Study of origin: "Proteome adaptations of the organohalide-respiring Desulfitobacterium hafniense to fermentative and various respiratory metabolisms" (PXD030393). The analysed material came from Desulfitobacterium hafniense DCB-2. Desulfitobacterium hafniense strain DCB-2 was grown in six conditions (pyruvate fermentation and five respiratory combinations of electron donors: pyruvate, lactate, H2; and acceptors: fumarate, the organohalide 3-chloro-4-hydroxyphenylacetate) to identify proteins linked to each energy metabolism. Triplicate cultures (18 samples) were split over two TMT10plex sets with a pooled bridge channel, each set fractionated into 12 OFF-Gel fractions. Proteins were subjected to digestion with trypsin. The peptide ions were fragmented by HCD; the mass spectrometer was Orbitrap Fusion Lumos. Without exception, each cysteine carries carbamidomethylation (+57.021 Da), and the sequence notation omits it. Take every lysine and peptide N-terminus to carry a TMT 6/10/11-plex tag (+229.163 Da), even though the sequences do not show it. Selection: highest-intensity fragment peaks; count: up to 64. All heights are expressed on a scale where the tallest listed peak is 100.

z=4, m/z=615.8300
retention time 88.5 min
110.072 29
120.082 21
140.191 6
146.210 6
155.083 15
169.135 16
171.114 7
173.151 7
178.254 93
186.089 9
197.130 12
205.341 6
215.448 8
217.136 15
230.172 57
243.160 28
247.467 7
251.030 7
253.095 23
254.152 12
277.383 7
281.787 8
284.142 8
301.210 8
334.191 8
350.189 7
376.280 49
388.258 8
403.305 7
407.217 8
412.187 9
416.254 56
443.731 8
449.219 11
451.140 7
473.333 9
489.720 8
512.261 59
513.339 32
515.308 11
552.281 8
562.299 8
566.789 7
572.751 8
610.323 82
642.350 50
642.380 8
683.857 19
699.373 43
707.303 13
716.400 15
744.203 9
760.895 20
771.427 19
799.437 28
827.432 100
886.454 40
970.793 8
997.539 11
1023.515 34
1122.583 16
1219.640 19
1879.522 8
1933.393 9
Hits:
- WPEGQIGPFPVHDEEHK: near certain, 99%
Elemental formula: C108[13C]8H168N26[15N]2O31
Theoretical neutral mass: 2459.2639 Da
Error: +10.9 ppm
Share of listed intensity explained: 73%
Source protein: Uroporphyrinogen-III decarboxylase-like protein (Dhaf_2125, B8FS23)
Protein positions: 57-73
Fragment matches: y1 = 376.280, y2 = 513.339, y3 = 642.380, y4 = 771.427, y5 = 886.454, y5^2+ = 443.731, y6 = 1023.515, y6^2+ = 512.261, y7 = 1122.583, y8 = 1219.640, y8^2+ = 610.323, y8^3+ = 407.217, y9^2+ = 683.857, y11^2+ = 760.895, b1 = 416.254, b3 = 642.350, b4 = 699.373, b5 = 827.432, b7 = 997.539, a1 = 388.258, a5 = 799.437, internal-GP = 155.083, internal-PV-CO = 169.135, internal-IG = 171.114, internal-GQ = 186.089, internal-PV = 197.130, internal-HD = 253.095, internal-PVH = 334.191, internal-PEGQ = 412.187, internal-PVHD = 449.219, internal-PVHDEE = 707.303, immonium H = 110.072, immonium F = 120.082, intact tag = 230.172